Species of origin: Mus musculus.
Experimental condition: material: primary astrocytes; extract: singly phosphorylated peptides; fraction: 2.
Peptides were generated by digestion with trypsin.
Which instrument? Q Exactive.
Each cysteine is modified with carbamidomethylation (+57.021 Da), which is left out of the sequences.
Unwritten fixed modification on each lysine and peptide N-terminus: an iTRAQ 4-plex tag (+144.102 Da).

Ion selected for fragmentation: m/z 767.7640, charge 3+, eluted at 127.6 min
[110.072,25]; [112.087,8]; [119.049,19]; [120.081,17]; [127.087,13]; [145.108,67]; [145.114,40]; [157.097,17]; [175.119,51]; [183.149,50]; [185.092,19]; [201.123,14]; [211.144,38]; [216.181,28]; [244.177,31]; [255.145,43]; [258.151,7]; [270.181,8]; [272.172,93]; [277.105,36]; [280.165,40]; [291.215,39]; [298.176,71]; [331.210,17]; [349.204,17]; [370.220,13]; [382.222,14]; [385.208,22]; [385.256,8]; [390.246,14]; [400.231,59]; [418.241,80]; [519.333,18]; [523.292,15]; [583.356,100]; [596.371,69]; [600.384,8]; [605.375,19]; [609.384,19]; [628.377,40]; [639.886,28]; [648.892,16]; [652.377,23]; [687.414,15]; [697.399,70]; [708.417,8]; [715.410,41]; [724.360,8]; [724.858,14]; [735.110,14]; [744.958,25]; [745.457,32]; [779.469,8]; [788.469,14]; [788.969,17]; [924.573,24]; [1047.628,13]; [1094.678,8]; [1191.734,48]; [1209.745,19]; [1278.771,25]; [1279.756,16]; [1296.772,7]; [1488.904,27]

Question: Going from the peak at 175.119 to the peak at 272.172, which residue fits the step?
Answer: The two peaks differ by 97.053; this matches proline (P), residue mass 97.053.

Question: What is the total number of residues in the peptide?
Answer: Residues: 19.

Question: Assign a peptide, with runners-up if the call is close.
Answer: VSSPLSPLSPGIKS(ph)PTIPR
Confidence: very high

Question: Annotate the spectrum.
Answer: {"112.087": "Imm-R-NH3", "145.108": "tag ion", "157.097": "int. SP-CO", "175.119": "y1", "183.149": "int. PL-CO", "185.092": "int. SP", "201.123": "int. LS", "211.144": "int. PL", "216.181": "a1", "244.177": "b1", "255.145": "y2-NH3", "272.172": "y2", "280.165": "int. SPL-H2O", "298.176": "int. SPL", "331.210": "b2", "385.208": "int. SSPL", "385.256": "y3", "390.246": "a3", "400.231": "b3-H2O", "418.241": "b3", "519.333": "y8-H3PO4 2+", "583.356": "y5", "596.371": "y10-H3PO4 2+", "600.384": "a5", "628.377": "b5", "639.886": "y11-H3PO4 2+", "652.377": "y6-H3PO4", "687.414": "a6", "697.399": "b6-H2O", "715.410": "b6", "735.110": "precursor-H3PO4 3+", "744.958": "y13-H3PO4 2+", "745.457": "y13-H3PO4 2+ iso1", "788.469": "y14-H3PO4 2+", "788.969": "y14-H3PO4 2+ iso1", "924.573": "y7-H3PO4", "1094.678": "y9-H3PO4", "1191.734": "y10-H3PO4", "1278.771": "y11-H3PO4", "1488.904": "y13-H3PO4"}

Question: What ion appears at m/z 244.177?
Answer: The ion at m/z 244.177 is b1, corresponding to the first residue (V), charge 1+.

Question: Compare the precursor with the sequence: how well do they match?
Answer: Using the theoretical m/z of 767.7656, one obtains an error of -2.0 ppm.

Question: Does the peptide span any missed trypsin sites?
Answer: The count is 1, after K13.

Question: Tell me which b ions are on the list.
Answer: b1, b2, b3, b5 and b6.